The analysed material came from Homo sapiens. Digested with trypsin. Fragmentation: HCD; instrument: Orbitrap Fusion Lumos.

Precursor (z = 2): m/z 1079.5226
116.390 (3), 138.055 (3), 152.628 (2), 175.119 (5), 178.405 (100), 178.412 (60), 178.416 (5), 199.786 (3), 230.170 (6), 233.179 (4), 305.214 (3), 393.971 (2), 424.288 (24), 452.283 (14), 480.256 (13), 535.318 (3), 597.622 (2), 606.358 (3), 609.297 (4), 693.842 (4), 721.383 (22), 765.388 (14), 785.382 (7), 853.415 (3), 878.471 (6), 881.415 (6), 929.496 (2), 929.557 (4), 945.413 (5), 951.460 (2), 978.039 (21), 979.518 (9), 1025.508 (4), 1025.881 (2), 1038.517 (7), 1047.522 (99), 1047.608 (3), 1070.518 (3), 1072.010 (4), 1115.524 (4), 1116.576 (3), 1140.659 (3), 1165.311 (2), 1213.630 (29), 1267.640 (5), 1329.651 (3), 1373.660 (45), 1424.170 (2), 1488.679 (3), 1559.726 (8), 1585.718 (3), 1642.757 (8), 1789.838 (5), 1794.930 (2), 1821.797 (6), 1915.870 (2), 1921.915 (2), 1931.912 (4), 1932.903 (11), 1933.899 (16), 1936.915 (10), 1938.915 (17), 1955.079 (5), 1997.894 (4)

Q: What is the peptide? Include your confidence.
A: [TMTpro]-FM[Oxidation]ADC[Carbamidomethyl]PHTIGVEFGTR [near certain]

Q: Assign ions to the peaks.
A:
  175.119 y1
  305.214 tag ion
  424.288 a1
  452.283 b1
  480.256 y4
  535.318 b2-CH4SO
  606.358 b3-CH4SO
  609.297 y5
  721.383 b4-CH4SO
  765.388 y7
  785.382 b4
  878.471 y8
  881.415 b5-CH4SO
  945.413 b5
  979.518 y9
  1047.522 precursor-CH4SO++
  1070.518 precursor-H2O++
  1115.524 b7-CH4SO
  1116.576 y10
  1213.630 y11
  1329.651 b9-CH4SO
  1373.660 y12
  1488.679 y13
  1559.726 y14
  1642.757 y15-CH4SO

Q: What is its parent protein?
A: Ras-related protein Rab-14 (RAB14, P61106), residues 36 to 51.

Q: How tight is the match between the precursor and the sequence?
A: That is an error of -0.1 ppm, since the calculated m/z is 1079.5227.

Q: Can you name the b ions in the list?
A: b1, b4 and b5.